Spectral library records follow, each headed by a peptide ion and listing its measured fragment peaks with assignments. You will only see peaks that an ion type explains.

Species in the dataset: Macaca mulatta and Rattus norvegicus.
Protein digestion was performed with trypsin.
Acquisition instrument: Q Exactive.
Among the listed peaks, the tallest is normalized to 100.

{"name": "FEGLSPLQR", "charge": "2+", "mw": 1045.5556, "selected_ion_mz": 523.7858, "mzs": [84.045, 86.097, 101.071, 102.055, 120.081, 143.118, 171.113, 173.128, 175.119, 183.112, 201.123, 249.123, 257.163, 277.118, 334.139, 496.290, 513.313, 600.346, 713.430, 770.451, 899.493], "intensities": [6, 100, 3, 10, 67, 9, 3, 11, 10, 2, 8, 35, 2, 16, 15, 2, 18, 26, 4, 52, 9], "ion": ["imm(E-H2O)", "imm(L/I)", "imm(Q)", "imm(E)", "imm(F)", "GL-CO internal", "GL internal", "LS-CO internal", "y1", "LS-H2O internal", "LS internal", "a2", "y4++", "b2", "b3", "y4-NH3", "y4", "y5", "y6", "y7", "y8"]}
ID confidence: high, 99%

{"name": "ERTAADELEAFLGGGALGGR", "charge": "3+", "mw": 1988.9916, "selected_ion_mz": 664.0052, "mzs": [158.091, 171.112, 175.118, 191.117, 201.085, 215.138, 219.112, 243.109, 243.133, 245.075, 289.160, 385.217, 402.244, 443.715, 473.281, 499.232, 508.232, 530.304, 587.320, 644.344, 745.344, 755.327, 757.428, 773.333, 886.420, 904.496, 1015.462, 1058.503, 1086.499, 1104.563, 1205.565, 1233.560], "intensities": [3, 2, 16, 3, 2, 5, 2, 2, 5, 5, 6, 2, 2, 2, 2, 2, 7, 6, 17, 100, 2, 3, 24, 21, 12, 11, 12, 2, 28, 3, 6, 14], "ion": ["y1-NH3", "LG internal", "y1", "AF-CO internal", "EA internal", "EL-CO internal", "AF internal", "GGGA internal", "EL internal", "DE internal", "y3", "y4-NH3", "y4", "b8++", "y5", "b9-H2O++", "b9++", "y6", "y7", "y8", "a7", "b7-H2O", "y9", "b7", "b8", "y10", "b9", "a10", "b10", "y12", "a11", "b11"]}
ID confidence: high, 99%